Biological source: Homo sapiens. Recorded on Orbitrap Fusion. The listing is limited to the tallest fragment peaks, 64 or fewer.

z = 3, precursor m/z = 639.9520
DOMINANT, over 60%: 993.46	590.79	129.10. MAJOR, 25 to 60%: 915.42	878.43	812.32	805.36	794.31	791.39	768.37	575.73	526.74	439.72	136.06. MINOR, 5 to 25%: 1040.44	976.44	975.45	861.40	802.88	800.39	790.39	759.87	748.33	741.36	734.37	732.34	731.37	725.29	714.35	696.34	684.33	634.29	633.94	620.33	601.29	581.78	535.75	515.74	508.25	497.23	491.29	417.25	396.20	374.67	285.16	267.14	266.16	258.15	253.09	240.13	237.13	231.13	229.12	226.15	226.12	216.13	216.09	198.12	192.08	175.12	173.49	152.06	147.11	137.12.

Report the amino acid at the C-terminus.
K = lysine.

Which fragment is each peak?
147.11 [y1 +K] | 491.29 [y4 +SKE] | 620.33 [y5 +E] | 734.37 [y6 +N] | 791.39 [y7 +G] | 396.20 [y7²⁺] | 878.43 [y8 +S] | 439.72 [y8²⁺] | 993.46 [y9 +D] | 497.23 [y9²⁺] | 768.37 [y15²⁺] | 216.13 [b2 +KS] | 725.29 [b7] | 812.32 [b8 +S] | 1040.44 [b10 +LD] | 129.10 [y1-H2O] | 258.15 [y2-H2O] | 861.40 [y8-NH3] | 975.45 [y9-H2O] | 976.44 [y9-NH3] | 759.87 [y15-NH3²⁺] | 802.88 [y16-H3PO4²⁺] | 198.12 [b2-H2O] | 285.16 [b3-H3PO4] | 714.35 [b8-H3PO4] | 794.31 [b8-H2O] | 229.12 [int. LD]

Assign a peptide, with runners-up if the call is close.
KSS(ph)PSTGSLDSGNESKEK - fairly confident, 95%

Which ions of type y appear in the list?
y1, y4, y5, y6, y7, y8, y9 and y15.